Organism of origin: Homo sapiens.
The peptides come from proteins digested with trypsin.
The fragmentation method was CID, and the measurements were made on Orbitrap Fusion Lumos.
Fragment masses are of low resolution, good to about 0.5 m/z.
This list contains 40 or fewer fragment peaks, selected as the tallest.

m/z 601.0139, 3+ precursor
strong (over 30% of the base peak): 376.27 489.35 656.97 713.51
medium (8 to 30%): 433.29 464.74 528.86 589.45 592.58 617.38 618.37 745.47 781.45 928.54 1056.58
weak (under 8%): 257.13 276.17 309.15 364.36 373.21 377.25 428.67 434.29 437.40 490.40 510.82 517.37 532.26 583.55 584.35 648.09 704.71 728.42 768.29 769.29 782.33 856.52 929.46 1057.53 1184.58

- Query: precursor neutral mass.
  Neutral mass: 1800.020 Da; formula: (m/z − 1.00728) × 3.

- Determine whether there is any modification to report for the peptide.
  Affirmative: a TMT 6/10/11-plex tag on the N-terminus and a TMT 6/10/11-plex tag on K11.

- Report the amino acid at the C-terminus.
  Lysine, i.e. K.

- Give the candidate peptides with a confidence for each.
  [TMT6plex]-SSLTYFQQQLK[TMT6plex] (firm, 99%)

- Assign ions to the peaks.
  373.21 = y4 2+, 376.27 = y1, 377.25 = y1 13C, 437.40 = y5 2+, 464.74 = b6 2+, 489.35 = y2, 490.40 = y2 13C, 510.82 = y6 2+, 517.37 = b3, 528.86 = b7 2+, 592.58 = y7 2+, 617.38 = y3, 656.97 = b9 2+, 713.51 = b10 2+, 728.42 = y4-NH3, 745.47 = y4, 781.45 = b5, 782.33 = b5 13C, 856.52 = y5-NH3, 928.54 = b6, 929.46 = b6 13C, 1056.58 = b7, 1057.53 = b7 13C, 1184.58 = b8

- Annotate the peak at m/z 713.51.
  m/z 713.51 is b10 2+: the first 10 residues (SSLTYFQQQL), charge 2+.

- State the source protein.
  Lysine-specific demethylase 2B (KDM2B, Q8NHM5), residues 847 to 857.